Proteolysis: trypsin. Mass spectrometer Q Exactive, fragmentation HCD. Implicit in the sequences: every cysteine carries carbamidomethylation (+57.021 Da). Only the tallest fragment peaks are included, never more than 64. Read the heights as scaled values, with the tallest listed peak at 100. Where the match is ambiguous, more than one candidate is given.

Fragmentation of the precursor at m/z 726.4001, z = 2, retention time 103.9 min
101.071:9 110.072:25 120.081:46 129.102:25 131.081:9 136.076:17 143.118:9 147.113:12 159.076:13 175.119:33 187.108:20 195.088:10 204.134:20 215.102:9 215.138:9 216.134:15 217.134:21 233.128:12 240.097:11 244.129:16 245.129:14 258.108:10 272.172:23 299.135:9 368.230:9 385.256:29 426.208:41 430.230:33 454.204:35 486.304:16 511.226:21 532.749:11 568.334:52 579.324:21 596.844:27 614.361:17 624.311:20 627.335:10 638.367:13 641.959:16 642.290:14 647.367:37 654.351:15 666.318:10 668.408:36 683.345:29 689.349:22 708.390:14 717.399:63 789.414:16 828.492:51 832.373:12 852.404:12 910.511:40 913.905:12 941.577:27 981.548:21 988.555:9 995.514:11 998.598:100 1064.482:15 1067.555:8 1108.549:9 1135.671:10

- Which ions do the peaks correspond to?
  175.119: y1 +R, 385.256: y3 +PI, 486.304: y4 +T, 614.361: y5 +Q, 828.492: y7 +TL, 941.577: y8 +L, 998.598: y9 +G, 568.334: y10 2+ +H, 596.844: y11 2+ +G, 647.367: y12 2+ +T, 159.076: b2 +SA, 454.204: b5 +TGH, 511.226: b6 +G, 624.311: b7 +L, 1067.555: b11, 368.230: y3-NH3, 638.367: y12-H2O 2+, 299.135: b4-H2O, 131.081: a2, 426.208: a5, 717.399: precursor-H2O 2+, 195.088: int. GH, 215.138: int. LT, 101.071: Q immonium, 110.072: H immonium

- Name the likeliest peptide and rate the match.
  SATGHGLTLQTPIR
Confidence: 0.99

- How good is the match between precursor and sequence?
  Calc. m/z 726.4019, error -2.5 ppm.

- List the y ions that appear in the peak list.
  y1, y3, y4, y5, y7, y8, y9, y10, y11 and y12.